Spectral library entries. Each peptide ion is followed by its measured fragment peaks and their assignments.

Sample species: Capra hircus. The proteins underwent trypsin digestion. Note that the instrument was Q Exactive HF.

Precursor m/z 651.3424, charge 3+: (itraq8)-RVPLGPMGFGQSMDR
101.071: 0.112 = imm Q
104.053: 0.185 = imm M
110.071: 0.216
112.087: 0.156 = imm R-NH3
127.087: 0.180 = internal GP-CO
145.101: 0.119
147.109: 0.132
153.102: 0.142
155.082: 0.178 = internal GP
158.092: 0.146 = y1-NH3+
163.111: 0.098
175.119: 1.000 = y1+
177.102: 0.151 = internal GF-CO
183.150: 0.123
201.105: 0.146
201.182: 0.211
203.184: 0.149
205.097: 0.097 = internal GF
205.190: 0.120
219.193: 0.188
221.194: 0.109
231.159: 0.469 = b1++
266.695: 0.137
273.120: 0.224 = y2-NH3+
280.693: 0.150 = b2++
286.122: 0.099 = internal GPM
305.209: 0.095 = cleaved tag
315.223: 0.142
329.220: 0.393 = b3++
371.764: 0.653
385.762: 0.154 = b4++
414.272: 0.431 = b5++
434.247: 0.092
444.284: 0.424
451.314: 0.232
461.310: 0.210 = b1+
462.799: 0.344 = b6++
508.214: 0.156 = y4+
514.321: 0.154
515.359: 0.110
528.320: 0.263 = b7++
532.384: 0.145 = a2+
543.352: 0.604 = b2-NH3+
556.830: 0.366 = b8++
560.383: 0.126 = b2+
616.369: 0.163
623.303: 0.171
630.364: 0.123 = b9++
636.268: 0.090 = y5+
658.873: 0.133 = b10++
693.298: 0.520 = y6+
742.522: 0.333 = a4+
770.514: 0.150 = b4+
799.541: 0.185 = a5+
810.515: 0.180 = b5-NH3+
827.537: 0.725 = b5+
840.368: 0.217 = y7+
897.389: 0.738 = y8+
905.460: 0.114
1028.427: 0.429 = y9+
1112.646: 0.137 = b8+
1125.479: 0.177 = y10+
1182.504: 0.299 = y11+
1392.646: 0.175 = y13+
Conf.: 99%

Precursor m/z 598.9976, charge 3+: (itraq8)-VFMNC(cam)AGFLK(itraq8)
101.072: 0.086
102.055: 0.070
104.053: 0.294 = imm M
108.264: 0.059
110.071: 0.321
129.102: 0.173
132.077: 0.110
133.043: 0.205 = imm C(cam)
136.075: 0.113
139.087: 0.119
141.093: 0.234
143.103: 0.082
145.101: 0.267
147.109: 0.276
149.117: 0.095
153.108: 0.120
159.105: 0.121
162.188: 0.064
163.111: 0.127
171.434: 0.096
175.119: 0.088
177.103: 0.079
201.181: 0.439
203.184: 0.320
205.190: 0.126
213.113: 0.070
219.191: 0.253
221.195: 0.240
223.201: 0.135
227.423: 0.107
244.132: 0.097
246.092: 0.108
261.067: 0.062
305.209: 0.250 = cleaved tag
376.281: 0.124 = a1+
388.246: 0.146
404.277: 0.958 = b1+
418.294: 0.241
433.230: 0.153
451.313: 1.000 = y1+
541.014: 0.064
548.353: 0.071
549.328: 0.111
551.344: 0.681 = b2+
564.398: 0.248 = y2+
682.385: 0.307 = b3+
711.491: 0.065
768.488: 0.184 = y4+
796.427: 0.145 = b4+
839.523: 0.110 = y5+
865.445: 0.095
980.507: 0.072
1084.525: 0.116
Conf.: 99%

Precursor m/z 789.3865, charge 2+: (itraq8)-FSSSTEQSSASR
101.071: 0.075 = imm Q
112.087: 0.109 = imm R-NH3
127.087: 0.044
134.195: 0.045
141.093: 0.116
141.936: 0.039
143.082: 0.068
143.109: 0.041
145.101: 0.088
147.110: 0.189
158.093: 0.087 = y1-NH3+
162.169: 0.039
171.077: 0.141
171.354: 0.048
175.119: 0.276 = y1+
201.181: 0.264
203.184: 0.181
205.191: 0.058
216.098: 0.041
219.193: 0.099
221.194: 0.082
227.413: 0.045
227.436: 0.057
240.099: 0.058
245.126: 0.070 = y2-NH3+
262.153: 0.057 = y2+
305.208: 0.047
316.381: 0.041
333.191: 0.072 = y3+
359.159: 0.048 = internal TEQ
362.231: 0.163
420.220: 0.059 = y4+
424.281: 0.157 = a1+
447.318: 0.053
452.275: 0.201 = b1+
475.315: 0.092
504.682: 0.044
507.256: 0.107 = y5+
635.314: 0.210 = y6+
764.349: 0.054 = y7+
865.396: 0.067 = y8+
943.463: 0.079 = b6+
952.433: 0.089 = y9+
1021.825: 0.042
1039.461: 0.144 = y10+
1108.491: 0.061 = y11-H2O+
1126.500: 0.430 = y11+
1136.495: 0.054
1243.530: 0.061
1255.552: 0.128
1273.564: 1.000
1357.587: 0.056
1359.601: 0.104
1417.678: 0.069
1431.655: 0.178
1435.671: 0.192
Conf.: 99%

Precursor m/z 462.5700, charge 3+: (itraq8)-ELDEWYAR
102.055: 0.449 = imm E
110.071: 0.267
112.087: 0.089 = imm R-NH3
129.780: 0.044
130.049: 0.049
130.065: 0.101
132.081: 0.122
136.076: 0.571 = imm Y
139.051: 0.052
139.086: 0.059
141.092: 0.094
145.100: 0.059
147.109: 0.134
149.116: 0.088
153.108: 0.731
157.062: 0.048
158.093: 0.121 = y1-NH3+
159.091: 0.968 = imm W
170.060: 0.125
171.800: 0.056
171.935: 0.067
175.119: 0.623 = y1+
197.128: 0.049
201.123: 0.047
201.182: 0.193
203.185: 0.127
205.191: 0.101
207.113: 0.157
217.082: 0.072 = internal DE-CO
219.193: 0.119
221.194: 0.076
227.431: 0.082
229.128: 0.176 = y2-NH3+
235.110: 0.068
245.077: 0.082 = internal DE
246.157: 0.322 = y2+
289.641: 0.062 = y4-NH3++
298.118: 0.058
304.221: 0.060
305.209: 0.120 = cleaved tag
322.155: 0.110
374.182: 0.049
392.192: 0.092 = y3-NH3+
406.258: 0.102 = a1+
409.219: 0.646 = y3+
434.251: 1.000 = b1+
451.315: 0.073
501.330: 0.049
547.335: 0.122 = b2+
578.268: 0.057 = y4-NH3+
595.300: 0.427 = y4+
644.348: 0.067 = b3-H2O+
662.361: 0.322 = b3+
706.337: 0.080 = y5-H2O+
724.339: 0.191 = y5+
839.365: 0.163 = y6+
Conf.: 99%